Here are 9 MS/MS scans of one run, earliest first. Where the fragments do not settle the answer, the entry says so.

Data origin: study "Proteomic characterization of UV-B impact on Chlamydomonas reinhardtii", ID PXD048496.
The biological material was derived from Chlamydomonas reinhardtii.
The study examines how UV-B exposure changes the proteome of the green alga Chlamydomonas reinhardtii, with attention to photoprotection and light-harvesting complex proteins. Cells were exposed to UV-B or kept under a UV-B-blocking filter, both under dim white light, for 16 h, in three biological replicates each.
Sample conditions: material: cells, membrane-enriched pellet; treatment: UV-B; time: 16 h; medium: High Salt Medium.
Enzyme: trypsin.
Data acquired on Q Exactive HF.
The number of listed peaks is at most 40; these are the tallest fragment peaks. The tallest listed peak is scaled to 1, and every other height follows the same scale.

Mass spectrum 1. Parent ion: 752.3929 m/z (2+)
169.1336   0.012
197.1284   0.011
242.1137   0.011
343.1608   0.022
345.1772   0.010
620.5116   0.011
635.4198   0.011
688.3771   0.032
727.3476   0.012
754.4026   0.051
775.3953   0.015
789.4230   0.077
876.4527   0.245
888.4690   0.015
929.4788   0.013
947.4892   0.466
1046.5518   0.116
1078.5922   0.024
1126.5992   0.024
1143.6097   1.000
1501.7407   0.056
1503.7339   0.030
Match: ATSTPVASTSNAGAIR
Estimated probability: 0.90
Peak identities: 688.38: y7 | 789.42: y8 | 876.45: y9 | 947.49: y10 | 1046.55: y11 | 1143.61: y12 | 929.48: y10-H2O | 242.11: b3-H2O | 343.16: b4-H2O | 169.13: internal PV-CO | 197.13: internal PV

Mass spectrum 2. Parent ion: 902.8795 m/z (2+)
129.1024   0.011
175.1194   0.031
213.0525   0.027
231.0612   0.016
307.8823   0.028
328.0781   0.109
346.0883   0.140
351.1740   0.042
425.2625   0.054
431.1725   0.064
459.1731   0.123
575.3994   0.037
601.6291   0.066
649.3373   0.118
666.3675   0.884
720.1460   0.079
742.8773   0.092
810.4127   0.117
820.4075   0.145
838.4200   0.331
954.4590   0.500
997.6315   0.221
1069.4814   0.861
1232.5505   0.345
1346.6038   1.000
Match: (+27.99)-DSDLNYDC(+57.02)QPGSHLR
Estimated probability: 0.85
Peak identities: 175.12: y1 | 425.26: y3 | 666.37: y6 | 954.46: y8 | 1069.48: y9 | 1232.55: y10 | 1346.60: y11 | 231.06: b2 | 346.09: b3 | 459.17: b4 | 649.34: y6-NH3 | 213.05: b2-H2O | 328.08: b3-H2O

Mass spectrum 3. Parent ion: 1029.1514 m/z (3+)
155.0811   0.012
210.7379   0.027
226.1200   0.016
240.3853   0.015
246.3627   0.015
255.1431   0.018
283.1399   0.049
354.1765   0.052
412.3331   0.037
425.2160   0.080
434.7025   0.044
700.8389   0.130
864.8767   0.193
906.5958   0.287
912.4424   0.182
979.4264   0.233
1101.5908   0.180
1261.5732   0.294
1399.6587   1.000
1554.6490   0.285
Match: LYQGGAGAGGM(+15.99)PGGAPGAGAAPSGGSGAGPKIEEVD selected as M+1
Estimated probability: 0.60
Peak identities: 1399.66: y15 | 912.44: y21^2+ | 979.43: b11 | 1261.57: b15 | 155.08: internal PG | 226.12: internal GAP | 283.14: internal PGGA | 354.18: internal PGAGA | 425.22: internal PGAGAA

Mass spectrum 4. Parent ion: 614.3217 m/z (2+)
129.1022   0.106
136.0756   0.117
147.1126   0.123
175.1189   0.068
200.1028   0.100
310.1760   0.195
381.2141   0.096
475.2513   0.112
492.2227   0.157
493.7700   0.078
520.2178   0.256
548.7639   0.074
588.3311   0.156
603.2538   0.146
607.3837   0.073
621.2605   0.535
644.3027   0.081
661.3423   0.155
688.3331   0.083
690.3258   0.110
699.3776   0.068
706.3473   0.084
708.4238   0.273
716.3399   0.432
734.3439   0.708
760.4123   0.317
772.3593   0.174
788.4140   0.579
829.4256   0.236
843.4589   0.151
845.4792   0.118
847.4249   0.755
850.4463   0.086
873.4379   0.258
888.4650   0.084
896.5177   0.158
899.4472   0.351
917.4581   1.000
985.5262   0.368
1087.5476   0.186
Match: EAAE(-18.01)HTLLAYK
Estimated probability: 0.45
Close rivals: E(-18.01)AAEHTLLAYK (0.45)
Positional isomers that this scan does not fully resolve.
Peak identities, taking the likeliest candidate: 147.11: y1 | 310.18: y2 | 381.21: y3 | 607.38: y5 | 708.42: y6 | 845.48: y7 | 520.22: b5 | 621.26: b6 | 734.34: b7 | 847.42: b8 | 129.10: y1-H2O | 603.25: b6-H2O | 716.34: b7-H2O | 829.43: b8-H2O | 492.22: a5 | 706.35: a7 | 136.08: Imm-Y

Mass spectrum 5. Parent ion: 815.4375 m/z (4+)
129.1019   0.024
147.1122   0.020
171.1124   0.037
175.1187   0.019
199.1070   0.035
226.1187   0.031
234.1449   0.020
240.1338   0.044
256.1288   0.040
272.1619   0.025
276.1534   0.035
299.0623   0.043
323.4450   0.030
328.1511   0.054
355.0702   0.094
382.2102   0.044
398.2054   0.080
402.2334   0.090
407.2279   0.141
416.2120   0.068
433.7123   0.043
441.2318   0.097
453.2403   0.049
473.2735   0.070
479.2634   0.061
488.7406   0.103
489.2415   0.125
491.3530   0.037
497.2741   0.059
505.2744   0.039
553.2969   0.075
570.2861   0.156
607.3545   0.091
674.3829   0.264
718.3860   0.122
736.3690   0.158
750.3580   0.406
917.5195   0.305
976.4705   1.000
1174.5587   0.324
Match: AATTALGITAPAAAKPPAAAAPAAGPTPTSAM(+15.99)APASK selected as M+1
Estimated probability: 0.60
Peak identities: 147.11: y1 | 234.14: y2 | 402.23: y4 | 473.27: y5 | 976.47: y10 | 488.74: y10^2+ | 1174.56: y12 | 416.21: b5 | 129.10: y1-H2O | 226.12: b3-H2O | 398.21: b5-H2O | 240.13: internal APA | 256.13: internal GPT | 272.16: internal GIT | 382.21: internal PAAAA | 479.26: internal PPAAAA | 489.24: y10^2+ 13C

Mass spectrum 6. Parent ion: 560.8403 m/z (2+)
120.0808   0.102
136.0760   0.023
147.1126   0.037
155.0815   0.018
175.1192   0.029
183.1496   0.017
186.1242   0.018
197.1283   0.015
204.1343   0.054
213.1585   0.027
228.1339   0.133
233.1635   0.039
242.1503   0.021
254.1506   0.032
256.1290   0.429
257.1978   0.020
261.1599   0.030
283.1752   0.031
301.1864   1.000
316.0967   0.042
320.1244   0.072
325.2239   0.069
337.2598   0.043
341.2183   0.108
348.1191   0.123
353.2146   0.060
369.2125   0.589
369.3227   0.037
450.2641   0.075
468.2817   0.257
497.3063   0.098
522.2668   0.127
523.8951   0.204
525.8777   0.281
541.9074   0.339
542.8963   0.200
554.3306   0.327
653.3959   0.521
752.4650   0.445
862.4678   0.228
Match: (+27.99)-NILVVGPVPGK
Estimated probability: 0.90
Peak identities: 147.11: y1 | 204.13: y2 | 301.19: y3 | 497.31: y5 | 554.33: y6 | 653.40: y7 | 752.47: y8 | 256.13: b2 | 369.21: b3 | 468.28: b4 | 186.12: y2-H2O | 283.18: y3-H2O | 228.13: a2 | 341.22: a3 | 155.08: internal GP | 197.13: internal PV | 213.16: internal LV | 254.15: internal VGP

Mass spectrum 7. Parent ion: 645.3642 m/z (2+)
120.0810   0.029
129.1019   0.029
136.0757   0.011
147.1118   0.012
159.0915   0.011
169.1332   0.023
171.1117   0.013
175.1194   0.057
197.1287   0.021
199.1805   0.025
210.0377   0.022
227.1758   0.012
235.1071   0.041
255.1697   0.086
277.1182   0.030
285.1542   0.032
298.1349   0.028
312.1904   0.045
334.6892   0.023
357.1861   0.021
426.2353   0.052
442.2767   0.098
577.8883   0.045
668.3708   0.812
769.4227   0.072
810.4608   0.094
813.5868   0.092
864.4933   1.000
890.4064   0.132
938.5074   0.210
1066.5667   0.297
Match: (+27.99)-LLGNPVPEAPVR
Estimated probability: 0.90
Peak identities: 175.12: y1 | 442.28: y4 | 668.37: y6 | 334.69: y6^2+ | 864.49: y8 | 255.17: b2 | 312.19: b3 | 426.24: b4 | 227.18: a2 | 169.13: internal PV-CO | 171.11: internal LG | 197.13: internal PV | 285.15: internal LGN

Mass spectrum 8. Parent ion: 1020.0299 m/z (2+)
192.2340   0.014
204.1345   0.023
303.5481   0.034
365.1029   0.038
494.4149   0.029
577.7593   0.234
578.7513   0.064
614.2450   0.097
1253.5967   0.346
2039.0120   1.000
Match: (+27.99)-RQEGDNIQNAVLGVIAEGK
Estimated probability: 0.35
Peak identities: 204.13: y2 | 614.25: b5 | 577.76: b10^2+ | 1253.60: b11

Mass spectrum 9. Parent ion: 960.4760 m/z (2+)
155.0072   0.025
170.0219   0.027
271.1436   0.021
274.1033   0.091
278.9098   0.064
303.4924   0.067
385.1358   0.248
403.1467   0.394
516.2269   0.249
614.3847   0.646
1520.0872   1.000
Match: (+27.99)-GTSELGYPGGPFDPLGLSK
Estimated probability: 0.40
Peak identities: 614.38: y6 | 274.10: b3 | 403.15: b4 | 516.23: b5 | 385.14: b4-H2O